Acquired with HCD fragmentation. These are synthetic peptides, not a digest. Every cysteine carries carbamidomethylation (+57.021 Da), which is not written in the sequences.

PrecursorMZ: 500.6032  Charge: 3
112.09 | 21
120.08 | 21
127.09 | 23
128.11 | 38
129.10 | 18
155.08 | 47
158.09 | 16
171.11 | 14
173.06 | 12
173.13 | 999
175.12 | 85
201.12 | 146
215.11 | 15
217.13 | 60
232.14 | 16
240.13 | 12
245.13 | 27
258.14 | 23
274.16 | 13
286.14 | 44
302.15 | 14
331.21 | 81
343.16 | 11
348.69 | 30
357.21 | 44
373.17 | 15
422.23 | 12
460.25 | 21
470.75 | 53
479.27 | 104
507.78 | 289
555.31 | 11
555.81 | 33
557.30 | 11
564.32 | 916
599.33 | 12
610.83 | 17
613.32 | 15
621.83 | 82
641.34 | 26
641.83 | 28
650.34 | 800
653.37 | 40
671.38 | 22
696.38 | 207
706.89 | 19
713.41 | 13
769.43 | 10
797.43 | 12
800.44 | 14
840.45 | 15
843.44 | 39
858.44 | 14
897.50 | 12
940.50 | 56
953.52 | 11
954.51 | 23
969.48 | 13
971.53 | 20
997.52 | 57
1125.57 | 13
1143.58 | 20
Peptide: SLGDLGPFPREVGR
ID confidence: confident, 99%
Runners-up: nothing close
Monoisotopic mass: 1498.7892 Da | Precursor mass error: -1.0 ppm | Explained intensity: 93% | Bond coverage: 11 of 13 | Stretches of unproven order: P7-F8, P9-R10
Peak labels:
112.09 → imm(R-NH3)
120.08 → imm(F)
127.09 → internal GP-CO
155.08 → internal GP
158.09 → y1-NH3+
171.11 → internal LG
173.06 → internal GD
173.13 → a2+
175.12 → y1+
201.12 → b2+
215.11 → y2-NH3+
217.13 → internal PF-CO
232.14 → y2+
240.13 → b3-H2O+
245.13 → internal PF
258.14 → b3+
286.14 → internal LGD
302.15 → internal GPF
331.21 → y3+
343.16 → internal GDLG
348.69 → y6-NH3++
357.21 → y6++
373.17 → b4+
422.23 → y7-NH3++
460.25 → y4+
470.75 → y8-NH3++
479.27 → y8++
507.78 → y9++
555.31 → y10-H2O++
555.81 → y10-NH3++
564.32 → y10++
599.33 → y5-NH3+
613.32 → y11-NH3++
621.83 → y11++
641.34 → y12-H2O++
641.83 → y12-NH3++
650.34 → y12++
696.38 → y6-NH3+
706.89 → y13++
713.41 → y6+
843.44 → y7-NH3+
940.50 → y8-NH3+
997.52 → y9-NH3+